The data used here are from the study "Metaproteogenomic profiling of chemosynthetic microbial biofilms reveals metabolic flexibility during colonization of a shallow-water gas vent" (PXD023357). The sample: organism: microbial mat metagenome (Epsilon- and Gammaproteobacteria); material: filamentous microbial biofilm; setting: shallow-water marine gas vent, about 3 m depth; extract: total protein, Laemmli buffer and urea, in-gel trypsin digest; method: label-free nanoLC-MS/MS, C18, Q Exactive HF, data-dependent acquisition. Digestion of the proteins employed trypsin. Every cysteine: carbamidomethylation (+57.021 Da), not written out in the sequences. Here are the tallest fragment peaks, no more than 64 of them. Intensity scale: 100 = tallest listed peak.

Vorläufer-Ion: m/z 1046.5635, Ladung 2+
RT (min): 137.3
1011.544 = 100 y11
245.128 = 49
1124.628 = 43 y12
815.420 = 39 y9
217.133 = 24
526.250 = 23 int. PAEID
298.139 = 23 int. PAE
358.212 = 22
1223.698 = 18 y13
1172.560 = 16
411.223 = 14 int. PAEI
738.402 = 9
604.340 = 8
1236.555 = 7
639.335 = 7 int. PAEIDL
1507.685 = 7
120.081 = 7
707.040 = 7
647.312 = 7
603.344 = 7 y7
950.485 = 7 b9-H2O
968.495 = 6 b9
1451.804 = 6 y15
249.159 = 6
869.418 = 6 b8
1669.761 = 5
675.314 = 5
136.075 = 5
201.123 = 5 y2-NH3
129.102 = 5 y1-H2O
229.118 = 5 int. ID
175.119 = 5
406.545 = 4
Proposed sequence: ETPAEIDLVLPVPDSGVAAAK - 90%
Modified residues: none; Elemental formula: C93H154N22O32; Calculated monoisotopic mass: 2091.1100 Da; Precursor error: +1.2 ppm; Explained intensity: 62%; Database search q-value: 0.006; Neutral mass: 2091.112 Da; Residues the ladder does not order: E1-I6, D7-L8, P11-V12, P13-D14, S15-K21